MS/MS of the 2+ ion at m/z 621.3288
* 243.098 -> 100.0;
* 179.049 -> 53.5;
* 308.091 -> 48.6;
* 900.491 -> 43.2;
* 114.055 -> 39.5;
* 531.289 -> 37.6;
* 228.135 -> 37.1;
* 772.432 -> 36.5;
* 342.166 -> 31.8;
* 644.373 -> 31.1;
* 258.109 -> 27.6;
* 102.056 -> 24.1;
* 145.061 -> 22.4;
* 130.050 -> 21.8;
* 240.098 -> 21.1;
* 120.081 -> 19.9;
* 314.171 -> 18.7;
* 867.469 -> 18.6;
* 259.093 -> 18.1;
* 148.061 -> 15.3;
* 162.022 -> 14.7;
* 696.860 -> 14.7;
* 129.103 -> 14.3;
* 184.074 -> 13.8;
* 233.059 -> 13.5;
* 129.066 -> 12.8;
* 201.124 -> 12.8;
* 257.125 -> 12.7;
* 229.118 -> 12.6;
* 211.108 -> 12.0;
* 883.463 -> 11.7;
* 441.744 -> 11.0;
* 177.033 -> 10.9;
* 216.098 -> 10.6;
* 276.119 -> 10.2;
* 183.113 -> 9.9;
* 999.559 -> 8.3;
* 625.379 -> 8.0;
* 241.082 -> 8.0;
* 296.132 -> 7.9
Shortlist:
* (+42.01)-AEVQQLRVQE 0.99
Theoretical neutral mass: 1240.6412 Da | Intensity explained: 66% | Cleavages seen: 9 of 9 | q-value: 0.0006 | Protein match: Protein FAM136A (Fam136a, Q9CR98) | Location: 2-11 | Species: Mus musculus | Precursor neutral mass: 1240.643 Da
Matched peaks:
* 243.098 -> 100.0 <b2>;
* 179.049 -> 53.5 <n/a>;
* 308.091 -> 48.6 <n/a>;
* 900.491 -> 43.2 <y7>;
* 114.055 -> 39.5 <b1>;
* 531.289 -> 37.6 <y4>;
* 228.135 -> 37.1 <int. VQ>;
* 772.432 -> 36.5 <y6>;
* 342.166 -> 31.8 <b3>;
* 644.373 -> 31.1 <y5>;
* 258.109 -> 27.6 <y2-H2O>;
* 102.056 -> 24.1 <E immonium>;
* 145.061 -> 22.4 <n/a>;
* 130.050 -> 21.8 <y1-H2O>;
* 240.098 -> 21.1 <n/a>;
* 120.081 -> 19.9 <n/a>;
* 314.171 -> 18.7 <a3>;
* 867.469 -> 18.6 <b7>;
* 259.093 -> 18.1 <y2-NH3>;
* 148.061 -> 15.3 <y1>;
* 162.022 -> 14.7 <n/a>;
* 696.860 -> 14.7 <n/a>;
* 129.103 -> 14.3 <n/a>;
* 184.074 -> 13.8 <n/a>;
* 233.059 -> 13.5 <n/a>;
* 129.066 -> 12.8 <n/a>;
* 201.124 -> 12.8 <int. EV-CO>;
* 257.125 -> 12.7 <int. QQ>;
* 229.118 -> 12.6 <int. EV>;
* 211.108 -> 12.0 <int. EV-H2O>;
* 883.463 -> 11.7 <y7-NH3>;
* 441.744 -> 11.0 <y7-H2O²⁺>;
* 177.033 -> 10.9 <n/a>;
* 216.098 -> 10.6 <n/a>;
* 276.119 -> 10.2 <y2>;
* 183.113 -> 9.9 <n/a>;
* 999.559 -> 8.3 <y8>;
* 625.379 -> 8.0 <n/a>;
* 241.082 -> 8.0 <n/a>;
* 296.132 -> 7.9 <n/a>

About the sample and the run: This one is from Mus musculus. Proteolytic digestion was not part of the sample preparation. Ions fragmented via HCD.